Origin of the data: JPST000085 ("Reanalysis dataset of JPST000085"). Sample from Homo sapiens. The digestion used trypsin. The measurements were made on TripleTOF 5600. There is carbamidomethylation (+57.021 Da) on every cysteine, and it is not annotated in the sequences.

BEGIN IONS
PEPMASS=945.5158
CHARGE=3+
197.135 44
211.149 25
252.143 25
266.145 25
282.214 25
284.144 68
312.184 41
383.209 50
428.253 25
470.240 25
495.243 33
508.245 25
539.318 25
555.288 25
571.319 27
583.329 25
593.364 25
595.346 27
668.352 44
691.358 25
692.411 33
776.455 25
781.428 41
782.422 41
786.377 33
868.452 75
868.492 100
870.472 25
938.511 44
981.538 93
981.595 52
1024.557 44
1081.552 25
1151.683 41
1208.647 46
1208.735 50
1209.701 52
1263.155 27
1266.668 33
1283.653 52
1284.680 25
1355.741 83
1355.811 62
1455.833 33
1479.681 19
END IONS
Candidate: VPIPWVSGTSASTPVFGGILSLINEHR, probability 0.90
Monoisotopic mass: 2833.5127 Da
Taxon: Homo sapiens
Precursor neutral mass: 2833.526 Da
Stretches of unproven order: V1-I3, P4-V6, S7-S10, S12-T13, P14-V15, F16-I19, I23-E25, H26-R27
Annotation:
y2	312.184
y5	668.352
y6	781.428
y7	868.452
y8	981.538
y12	1355.741
y16^2	870.472
y24^2	1263.155
b6	692.411
b10	1024.557
b13	1283.653
a3	282.214
int PWV	383.209
int PWVS	470.240
int PVFGGI	571.319